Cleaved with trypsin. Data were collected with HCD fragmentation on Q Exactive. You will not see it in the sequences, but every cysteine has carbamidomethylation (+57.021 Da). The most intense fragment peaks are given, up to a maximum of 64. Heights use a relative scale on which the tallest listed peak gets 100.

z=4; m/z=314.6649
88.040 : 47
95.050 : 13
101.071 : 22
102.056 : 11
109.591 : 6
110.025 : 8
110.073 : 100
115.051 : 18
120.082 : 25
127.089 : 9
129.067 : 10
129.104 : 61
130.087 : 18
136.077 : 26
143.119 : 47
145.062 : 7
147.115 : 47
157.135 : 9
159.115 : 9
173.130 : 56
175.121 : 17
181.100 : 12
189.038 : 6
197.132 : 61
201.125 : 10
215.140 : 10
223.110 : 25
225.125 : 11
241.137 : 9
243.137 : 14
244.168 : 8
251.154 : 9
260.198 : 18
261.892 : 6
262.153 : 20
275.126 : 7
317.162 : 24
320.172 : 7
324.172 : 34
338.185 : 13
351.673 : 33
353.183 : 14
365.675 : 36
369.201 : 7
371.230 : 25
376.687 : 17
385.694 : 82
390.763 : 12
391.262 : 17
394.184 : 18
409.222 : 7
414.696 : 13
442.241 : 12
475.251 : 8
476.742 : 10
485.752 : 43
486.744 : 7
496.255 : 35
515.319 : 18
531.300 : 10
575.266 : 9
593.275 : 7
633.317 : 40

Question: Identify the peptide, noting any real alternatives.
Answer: {"DGLSIHHSFSR": 0.99}

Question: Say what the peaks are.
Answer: 175.121 y1 +R, 262.153 y2 +S, 409.222 y3 +F, 496.255 y4 +S, 633.317 y5 +H, 317.162 y5++, 385.694 y6++ +H, 442.241 y7++ +I, 485.752 y8++ +S, 324.172 y8+++, 376.687 y6-H2O++, 476.742 y8-H2O++, 88.040 a1, 145.062 a2, 338.185 int. SIH, 371.230 int. GLSI, 110.073 imm(H), 120.082 imm(F)

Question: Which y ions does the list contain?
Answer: y1, y2, y3, y4, y5, y6, y7 and y8.